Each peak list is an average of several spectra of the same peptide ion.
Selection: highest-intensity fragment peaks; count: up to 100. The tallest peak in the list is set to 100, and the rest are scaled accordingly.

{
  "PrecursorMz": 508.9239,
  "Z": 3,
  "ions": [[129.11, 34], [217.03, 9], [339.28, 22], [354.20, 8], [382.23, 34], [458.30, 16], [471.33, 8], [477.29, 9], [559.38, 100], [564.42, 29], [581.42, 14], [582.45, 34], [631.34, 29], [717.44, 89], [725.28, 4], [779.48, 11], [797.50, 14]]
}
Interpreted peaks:
ion	m/z
b4	382.23
b6	582.45
b8	797.50
y5-H3PO4	559.38
y7-H3PO4	717.44
b5-H2O	477.29
b6-H2O	564.42
b8-H2O	779.48
b12-H2O++	631.34
a4	354.20
Peptide candidates:
- KPGVLSQSAS[+79.9663]FPAR (0.85)
Modifications: phosphorylation on S10
Elemental formula: C64H106N19O22P
Theoretical neutral mass: 1523.7497 Da
Bonds covered: 3 of 13

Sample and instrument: Sample species: Zea mays. Fragmentation | HCD. Low-resolution MS/MS; allow 0.5 m/z on fragment masses.